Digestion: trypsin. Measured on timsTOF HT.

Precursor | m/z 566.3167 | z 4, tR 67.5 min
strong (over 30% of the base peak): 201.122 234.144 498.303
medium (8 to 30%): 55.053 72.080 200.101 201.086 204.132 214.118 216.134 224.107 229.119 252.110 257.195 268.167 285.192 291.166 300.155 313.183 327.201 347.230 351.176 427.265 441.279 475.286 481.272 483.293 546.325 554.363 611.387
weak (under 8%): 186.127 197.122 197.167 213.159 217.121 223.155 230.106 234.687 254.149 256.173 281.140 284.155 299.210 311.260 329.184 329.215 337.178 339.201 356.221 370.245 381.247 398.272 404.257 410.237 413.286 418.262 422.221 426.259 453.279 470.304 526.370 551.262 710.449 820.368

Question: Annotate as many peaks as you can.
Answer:
234.144	y2 +SK
347.230	y3 +L
418.262	y4 +A
475.286	y5 +G
546.325	y6 +A
186.127	b1 +[Carbamidomethyl]-K
285.192	b2 +V
427.265	b4 +AA
498.303	b5 +A
611.387	b6 +L
710.449	b7 +V
216.134	y2-H2O
217.121	y2-NH3
329.215	y3-H2O
201.122	y4-NH3(2+)
268.167	b2-NH3
339.201	b3-NH3
410.237	b4-NH3
481.272	b5-NH3
257.195	a2
200.101	int. AGA
201.086	int. EA
213.159	int. LV
214.118	int. VN
229.119	int. VE
252.110	int. NH
300.155	int. VEA
327.201	int. AAAL
329.184	int. GALS
351.176	int. VNH
72.080	immonium V

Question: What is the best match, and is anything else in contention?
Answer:
1) [Carbamidomethyl]-KVAAALVEAVNHIDDIAGALSK | 90%

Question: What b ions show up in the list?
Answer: b1, b2, b4, b5, b6 and b7.

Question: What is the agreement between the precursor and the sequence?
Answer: Calculated m/z: 566.3168; error: -0.1 ppm.